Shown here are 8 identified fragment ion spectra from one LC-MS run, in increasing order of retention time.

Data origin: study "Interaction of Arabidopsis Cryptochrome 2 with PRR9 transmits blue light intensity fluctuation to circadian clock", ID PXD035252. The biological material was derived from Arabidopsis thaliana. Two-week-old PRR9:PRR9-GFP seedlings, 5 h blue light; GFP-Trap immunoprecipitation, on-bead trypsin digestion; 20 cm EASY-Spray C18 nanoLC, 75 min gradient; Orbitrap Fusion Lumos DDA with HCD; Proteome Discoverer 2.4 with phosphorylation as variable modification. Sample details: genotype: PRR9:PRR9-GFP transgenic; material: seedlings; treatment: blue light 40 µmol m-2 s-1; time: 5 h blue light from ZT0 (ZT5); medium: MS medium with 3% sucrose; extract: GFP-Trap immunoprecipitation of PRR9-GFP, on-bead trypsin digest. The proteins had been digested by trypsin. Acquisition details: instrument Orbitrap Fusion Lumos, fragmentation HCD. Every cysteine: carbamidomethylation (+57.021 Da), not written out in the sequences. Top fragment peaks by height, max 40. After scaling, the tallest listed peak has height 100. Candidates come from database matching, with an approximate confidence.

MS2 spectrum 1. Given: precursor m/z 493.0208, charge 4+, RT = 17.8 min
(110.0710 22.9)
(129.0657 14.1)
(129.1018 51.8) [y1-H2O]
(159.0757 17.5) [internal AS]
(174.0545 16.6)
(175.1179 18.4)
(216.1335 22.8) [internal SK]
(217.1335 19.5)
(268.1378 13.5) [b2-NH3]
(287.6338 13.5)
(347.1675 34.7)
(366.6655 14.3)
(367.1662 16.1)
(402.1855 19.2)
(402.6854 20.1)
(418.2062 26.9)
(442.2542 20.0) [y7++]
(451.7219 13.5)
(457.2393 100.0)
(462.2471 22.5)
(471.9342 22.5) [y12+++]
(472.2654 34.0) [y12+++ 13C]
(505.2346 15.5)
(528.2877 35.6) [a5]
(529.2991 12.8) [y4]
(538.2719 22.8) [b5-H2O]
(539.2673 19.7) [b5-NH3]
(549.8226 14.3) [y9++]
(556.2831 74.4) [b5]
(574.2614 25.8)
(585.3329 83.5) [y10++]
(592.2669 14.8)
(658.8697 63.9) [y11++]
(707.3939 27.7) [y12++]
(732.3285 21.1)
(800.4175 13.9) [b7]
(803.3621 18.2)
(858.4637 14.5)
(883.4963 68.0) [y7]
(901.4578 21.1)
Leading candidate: QRPSSPFASKPKEERPK
Confidence: 90%
Lower-ranked matches: -
PTMs: none | Error: -0.0 ppm | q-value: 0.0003

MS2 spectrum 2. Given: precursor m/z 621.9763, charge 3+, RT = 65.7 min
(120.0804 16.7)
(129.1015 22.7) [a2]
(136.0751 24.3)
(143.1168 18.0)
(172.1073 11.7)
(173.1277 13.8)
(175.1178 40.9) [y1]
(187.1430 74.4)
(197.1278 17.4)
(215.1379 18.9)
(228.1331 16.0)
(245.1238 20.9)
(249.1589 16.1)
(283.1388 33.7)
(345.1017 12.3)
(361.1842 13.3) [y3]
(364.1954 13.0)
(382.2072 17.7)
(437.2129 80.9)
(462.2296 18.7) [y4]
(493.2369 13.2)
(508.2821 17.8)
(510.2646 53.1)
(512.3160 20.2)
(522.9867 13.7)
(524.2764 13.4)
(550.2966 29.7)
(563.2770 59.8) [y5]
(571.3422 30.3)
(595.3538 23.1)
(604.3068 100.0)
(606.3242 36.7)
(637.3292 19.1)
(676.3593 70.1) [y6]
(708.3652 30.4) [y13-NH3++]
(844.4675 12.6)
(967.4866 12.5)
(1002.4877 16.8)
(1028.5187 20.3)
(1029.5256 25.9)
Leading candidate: VGCDIEKDATVLTTGER
Confidence: 90%
Lower-ranked matches: -
PTMs: only the fixed ones | Error: +1.4 ppm | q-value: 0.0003 | Protein match: Molybdopterin biosynthesis protein CNX1 (CNX1, Q39054)

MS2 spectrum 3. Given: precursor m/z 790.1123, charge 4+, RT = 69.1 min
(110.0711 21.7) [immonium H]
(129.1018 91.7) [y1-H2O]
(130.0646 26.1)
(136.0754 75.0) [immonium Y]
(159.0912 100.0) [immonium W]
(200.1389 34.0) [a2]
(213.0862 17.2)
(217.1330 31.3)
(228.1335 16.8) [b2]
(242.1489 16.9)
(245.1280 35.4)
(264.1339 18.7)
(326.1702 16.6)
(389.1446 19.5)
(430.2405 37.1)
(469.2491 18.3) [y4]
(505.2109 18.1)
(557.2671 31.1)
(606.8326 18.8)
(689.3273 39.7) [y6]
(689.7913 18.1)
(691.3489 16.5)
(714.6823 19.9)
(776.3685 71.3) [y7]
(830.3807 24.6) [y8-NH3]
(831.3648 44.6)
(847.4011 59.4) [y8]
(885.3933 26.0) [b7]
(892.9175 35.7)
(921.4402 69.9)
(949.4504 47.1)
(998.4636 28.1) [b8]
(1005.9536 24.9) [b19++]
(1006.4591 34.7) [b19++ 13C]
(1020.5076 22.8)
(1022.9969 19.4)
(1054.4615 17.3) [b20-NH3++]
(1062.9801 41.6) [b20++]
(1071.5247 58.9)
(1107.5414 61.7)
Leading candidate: NLYNHENIFLSDHGGGAGNNWASGYHQGK
Confidence: 90%
Lower-ranked matches: -
PTMs: none | Error: +0.5 ppm | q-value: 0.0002
Looks chimeric with: ETLQSVTENFPASR (2+, m/z 789.89): 430.24 y4 | 691.35 y6 | 921.44 y8 | 1020.51 y9 | 1107.54 y10

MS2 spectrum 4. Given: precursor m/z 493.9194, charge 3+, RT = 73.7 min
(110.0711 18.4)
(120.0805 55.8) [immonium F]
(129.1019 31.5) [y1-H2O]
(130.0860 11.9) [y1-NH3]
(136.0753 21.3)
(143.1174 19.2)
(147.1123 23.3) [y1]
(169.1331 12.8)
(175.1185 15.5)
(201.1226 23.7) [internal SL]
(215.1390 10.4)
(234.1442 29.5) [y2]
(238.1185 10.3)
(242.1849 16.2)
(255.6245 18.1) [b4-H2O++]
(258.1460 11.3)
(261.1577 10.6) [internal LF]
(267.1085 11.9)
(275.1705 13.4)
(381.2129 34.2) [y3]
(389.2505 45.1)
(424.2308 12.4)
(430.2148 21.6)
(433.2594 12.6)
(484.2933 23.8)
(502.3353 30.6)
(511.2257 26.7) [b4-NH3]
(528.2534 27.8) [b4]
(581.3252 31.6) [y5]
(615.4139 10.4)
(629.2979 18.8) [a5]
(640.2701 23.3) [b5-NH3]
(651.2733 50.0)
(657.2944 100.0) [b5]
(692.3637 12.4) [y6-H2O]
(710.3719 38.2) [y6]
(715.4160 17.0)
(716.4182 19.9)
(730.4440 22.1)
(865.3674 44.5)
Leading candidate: QRQDEIESLFSK
Confidence: 99%
Lower-ranked matches: -
PTMs: none | Error: -0.1 ppm | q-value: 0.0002
Looks chimeric with: TRYDDVDLITIR (3+, m/z 493.93): 175.12 y1 | 389.25 y3 | 502.34 y4 | 615.41 y5 | 651.27 b5 | 730.44 y6 | 865.37 b7

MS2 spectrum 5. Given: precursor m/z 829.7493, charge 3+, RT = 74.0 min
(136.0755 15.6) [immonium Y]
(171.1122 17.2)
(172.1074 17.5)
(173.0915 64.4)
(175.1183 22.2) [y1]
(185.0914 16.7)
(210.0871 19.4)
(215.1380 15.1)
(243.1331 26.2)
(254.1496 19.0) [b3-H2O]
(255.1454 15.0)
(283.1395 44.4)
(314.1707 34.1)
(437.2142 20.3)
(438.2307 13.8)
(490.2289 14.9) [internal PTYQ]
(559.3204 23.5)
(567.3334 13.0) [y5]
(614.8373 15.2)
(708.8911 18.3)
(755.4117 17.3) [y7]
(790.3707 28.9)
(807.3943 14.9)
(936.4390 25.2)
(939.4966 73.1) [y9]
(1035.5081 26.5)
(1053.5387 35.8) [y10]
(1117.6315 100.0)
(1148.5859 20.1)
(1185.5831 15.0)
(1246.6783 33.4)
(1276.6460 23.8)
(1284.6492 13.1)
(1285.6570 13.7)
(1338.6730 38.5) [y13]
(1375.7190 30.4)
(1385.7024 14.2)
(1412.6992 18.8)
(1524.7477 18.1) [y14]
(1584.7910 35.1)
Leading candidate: ASITTPTYQWGEVNPSSTGVVHR
Confidence: 90%
Lower-ranked matches: -
PTMs: none | Error: +2.8 ppm | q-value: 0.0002

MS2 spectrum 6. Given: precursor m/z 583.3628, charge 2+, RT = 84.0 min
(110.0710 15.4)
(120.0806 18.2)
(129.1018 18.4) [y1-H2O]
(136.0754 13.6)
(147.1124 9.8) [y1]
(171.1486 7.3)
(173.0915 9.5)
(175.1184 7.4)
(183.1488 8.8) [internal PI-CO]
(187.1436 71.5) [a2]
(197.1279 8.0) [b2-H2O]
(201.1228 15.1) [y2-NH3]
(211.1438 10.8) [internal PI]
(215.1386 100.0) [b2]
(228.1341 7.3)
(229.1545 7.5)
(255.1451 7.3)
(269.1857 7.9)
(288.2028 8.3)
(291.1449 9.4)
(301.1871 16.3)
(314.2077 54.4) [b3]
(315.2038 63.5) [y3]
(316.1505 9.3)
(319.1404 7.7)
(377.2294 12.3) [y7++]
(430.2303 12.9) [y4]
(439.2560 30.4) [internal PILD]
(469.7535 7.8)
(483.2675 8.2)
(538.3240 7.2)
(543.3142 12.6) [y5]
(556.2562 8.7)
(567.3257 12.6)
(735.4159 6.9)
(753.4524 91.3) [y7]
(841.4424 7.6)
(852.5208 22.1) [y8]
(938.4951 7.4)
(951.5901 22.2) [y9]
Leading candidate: TLVVPILDPAK
Confidence: 99%
Lower-ranked matches: -
PTMs: none | Error: -0.7 ppm | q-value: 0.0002

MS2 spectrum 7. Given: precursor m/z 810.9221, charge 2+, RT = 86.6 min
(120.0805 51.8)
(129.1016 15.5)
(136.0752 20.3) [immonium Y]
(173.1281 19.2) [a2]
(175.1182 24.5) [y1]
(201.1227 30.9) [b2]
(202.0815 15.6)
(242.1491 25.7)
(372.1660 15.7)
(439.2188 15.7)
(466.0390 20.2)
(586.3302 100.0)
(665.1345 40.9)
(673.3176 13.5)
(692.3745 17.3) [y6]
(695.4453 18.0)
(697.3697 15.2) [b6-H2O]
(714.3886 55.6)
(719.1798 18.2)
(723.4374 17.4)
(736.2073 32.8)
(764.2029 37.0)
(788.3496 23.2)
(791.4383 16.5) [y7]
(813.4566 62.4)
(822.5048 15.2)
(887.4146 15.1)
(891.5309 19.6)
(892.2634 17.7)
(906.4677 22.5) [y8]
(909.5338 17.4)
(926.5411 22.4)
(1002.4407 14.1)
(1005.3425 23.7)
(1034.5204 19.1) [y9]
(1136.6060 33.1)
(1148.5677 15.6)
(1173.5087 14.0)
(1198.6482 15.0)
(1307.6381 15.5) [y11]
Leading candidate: SILSWQDVYSPAVR
Confidence: 99%
Lower-ranked matches: -
PTMs: none | Error: -0.7 ppm | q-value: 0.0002

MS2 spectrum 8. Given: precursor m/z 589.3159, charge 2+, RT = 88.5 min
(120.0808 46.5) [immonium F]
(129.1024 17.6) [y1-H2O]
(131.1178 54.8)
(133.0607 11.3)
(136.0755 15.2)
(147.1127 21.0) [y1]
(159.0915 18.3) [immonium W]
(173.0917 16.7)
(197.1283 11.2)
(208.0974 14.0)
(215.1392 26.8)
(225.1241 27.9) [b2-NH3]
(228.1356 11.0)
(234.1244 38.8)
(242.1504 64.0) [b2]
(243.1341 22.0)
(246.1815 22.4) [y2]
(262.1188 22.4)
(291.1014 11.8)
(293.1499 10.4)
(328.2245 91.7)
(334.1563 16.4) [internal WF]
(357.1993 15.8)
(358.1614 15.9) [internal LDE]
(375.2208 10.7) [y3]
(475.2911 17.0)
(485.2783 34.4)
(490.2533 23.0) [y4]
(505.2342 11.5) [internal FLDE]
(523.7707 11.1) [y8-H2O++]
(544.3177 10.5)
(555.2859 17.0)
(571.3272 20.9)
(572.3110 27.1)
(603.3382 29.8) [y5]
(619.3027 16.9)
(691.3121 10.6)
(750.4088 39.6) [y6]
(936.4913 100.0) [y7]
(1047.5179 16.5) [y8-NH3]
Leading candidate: LQWFLDEVK
Confidence: 99%
Lower-ranked matches: -
PTMs: none | Error: -0.6 ppm | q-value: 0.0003